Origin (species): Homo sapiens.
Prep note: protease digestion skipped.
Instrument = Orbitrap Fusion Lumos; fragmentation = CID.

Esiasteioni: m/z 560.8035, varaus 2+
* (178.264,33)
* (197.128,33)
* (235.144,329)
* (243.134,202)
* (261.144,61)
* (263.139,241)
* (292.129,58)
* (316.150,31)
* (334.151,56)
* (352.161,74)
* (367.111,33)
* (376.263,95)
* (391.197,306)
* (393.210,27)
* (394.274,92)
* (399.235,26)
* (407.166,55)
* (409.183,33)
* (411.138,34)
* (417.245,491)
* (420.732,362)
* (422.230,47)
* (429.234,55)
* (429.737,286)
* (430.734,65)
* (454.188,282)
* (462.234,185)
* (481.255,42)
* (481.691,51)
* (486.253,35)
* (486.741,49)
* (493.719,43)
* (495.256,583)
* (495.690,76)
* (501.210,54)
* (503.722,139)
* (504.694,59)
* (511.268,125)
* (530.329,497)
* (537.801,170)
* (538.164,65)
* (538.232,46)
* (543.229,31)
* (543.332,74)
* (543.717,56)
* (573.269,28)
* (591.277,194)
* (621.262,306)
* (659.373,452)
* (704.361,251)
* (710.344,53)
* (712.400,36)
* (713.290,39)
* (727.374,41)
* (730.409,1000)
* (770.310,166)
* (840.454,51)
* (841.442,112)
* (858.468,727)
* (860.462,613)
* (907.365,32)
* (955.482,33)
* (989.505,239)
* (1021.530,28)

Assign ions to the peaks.
261.144 y2, 417.245 y3, 530.329 y4, 659.373 y5, 730.409 y6, 858.468 y7, 429.737 y7^2, 1021.530 y8, 511.268 y8^2, 263.139 b2, 391.197 b3, 462.234 b4, 591.277 b5, 704.361 b6, 860.462 b7, 430.734 b7^2, 989.505 b8, 495.256 b8^2, 243.134 y2-H2O, 399.235 y3-H2O, 712.400 y6-H2O, 840.454 y7-H2O, 841.442 y7-NH3, 420.732 y7-H2O^2, 573.269 b5-H2O, 486.253 b8-H2O^2, 486.741 b8-NH3^2, 235.144 a2, 292.129 internal YQ

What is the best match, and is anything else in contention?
{"VYQAELREL": "99%"}

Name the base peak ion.
mz=730.409; ion=y6; description=the last 6 residues (AELREL), charge 1+